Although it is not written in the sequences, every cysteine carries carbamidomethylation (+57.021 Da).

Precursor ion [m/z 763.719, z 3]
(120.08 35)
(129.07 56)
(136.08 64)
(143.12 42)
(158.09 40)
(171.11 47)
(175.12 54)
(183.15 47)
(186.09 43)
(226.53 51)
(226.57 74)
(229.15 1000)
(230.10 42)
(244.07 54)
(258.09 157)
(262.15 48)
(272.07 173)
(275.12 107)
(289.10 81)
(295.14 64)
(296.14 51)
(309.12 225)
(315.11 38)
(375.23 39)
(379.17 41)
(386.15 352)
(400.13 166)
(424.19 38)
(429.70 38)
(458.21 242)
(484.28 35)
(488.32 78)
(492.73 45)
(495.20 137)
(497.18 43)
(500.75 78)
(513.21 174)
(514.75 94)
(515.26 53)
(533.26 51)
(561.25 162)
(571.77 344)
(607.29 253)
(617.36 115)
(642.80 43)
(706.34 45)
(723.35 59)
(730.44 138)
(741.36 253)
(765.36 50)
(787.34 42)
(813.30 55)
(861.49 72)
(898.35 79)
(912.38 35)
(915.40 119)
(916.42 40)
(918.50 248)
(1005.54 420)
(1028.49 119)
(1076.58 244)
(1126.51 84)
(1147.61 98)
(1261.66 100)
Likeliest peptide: SAHGAHPEAGINAASGMLELLSR
P(correct): 99%
Modified residues: none
Formula: C96H157N31O32S
Monoisotopic mass: 2288.1332 Da
Matched intensity: 46%
Backbone bonds with an ion: 18 of 22
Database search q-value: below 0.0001
Organism: Fervidobacterium pennivorans
Observed mass: 2288.135 Da
Order taken from the database: S1-H3, G4-A5, P7-E8
Fragment matches: 1005.54: y9; 571.77: b12^2+; 607.29: b13^2+; 918.50: y8; 1076.58: y10; 458.21: b10^2+; 561.25: b6; 730.44: y6; 1028.49: b11; 915.40: b10; 617.36: y5; 1261.66: y12; 1147.61: y11; 514.75: b11^2+; 488.32: y4; 861.49: y7; 129.07: int. GA; 175.12: y1; 533.26: a6; 296.14: b3; 262.15: y2; 171.11: int. GI; 642.80: b14^2+; 186.09: int. NA; 787.34: b8; 143.12: int. GI-CO; 158.09: y1-NH3; 375.23: y3; 429.70: b9^2+; 424.19: b5

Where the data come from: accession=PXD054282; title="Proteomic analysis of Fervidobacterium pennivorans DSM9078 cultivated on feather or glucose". Source organism: Fervidobacterium pennivorans DSM 9078. Digestion was done with trypsin. The mass spectrometer used for acquisition was Orbitrap Exploris 480.